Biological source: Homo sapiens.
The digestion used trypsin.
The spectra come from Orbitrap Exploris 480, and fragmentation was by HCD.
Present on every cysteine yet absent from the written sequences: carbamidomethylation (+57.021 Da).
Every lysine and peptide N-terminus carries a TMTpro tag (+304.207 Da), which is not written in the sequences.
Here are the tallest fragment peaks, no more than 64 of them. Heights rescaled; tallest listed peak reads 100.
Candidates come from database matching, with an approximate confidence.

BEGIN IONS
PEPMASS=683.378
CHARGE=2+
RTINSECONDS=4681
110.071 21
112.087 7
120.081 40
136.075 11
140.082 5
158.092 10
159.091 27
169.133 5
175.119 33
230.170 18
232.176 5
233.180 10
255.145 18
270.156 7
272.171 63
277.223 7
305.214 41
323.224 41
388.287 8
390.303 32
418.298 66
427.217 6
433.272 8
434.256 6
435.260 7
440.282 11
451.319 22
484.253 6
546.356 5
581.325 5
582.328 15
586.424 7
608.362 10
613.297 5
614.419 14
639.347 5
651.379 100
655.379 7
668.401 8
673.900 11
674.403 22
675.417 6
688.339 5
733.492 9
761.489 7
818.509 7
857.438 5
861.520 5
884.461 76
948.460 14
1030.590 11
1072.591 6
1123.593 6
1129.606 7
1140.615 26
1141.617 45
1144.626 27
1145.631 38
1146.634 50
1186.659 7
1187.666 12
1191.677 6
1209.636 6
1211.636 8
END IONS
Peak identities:
175.119: y1+
272.171: y2+
948.460: y8+
418.298: b1+
614.419: b3+
761.489: b4+
818.509: b5+
158.092: y1-NH3+
255.145: y2-NH3+
484.253: y4-CH4SO+
688.339: y6-CH4SO+
884.461: y8-CH4SO+
1030.590: b7-CH4SO+
390.303: a1+
586.424: a3+
733.492: a4+
651.379: prec-CH4SO++
112.087: R-NH3 immonium
120.081: F immonium
305.214: intact tag
Rank 1: LPVFGM(+15.99)EPR
P(correct): 99%
Mods: oxidation on M6 | Chemical formula: C56[13C]7H101N13[15N]2O16S | Calculated mass: 1364.7447 Da | Explained intensity: 49% | Backbone bonds with an ion: 6 of 8 | Species: Homo sapiens | Neutral mass: 1364.741 Da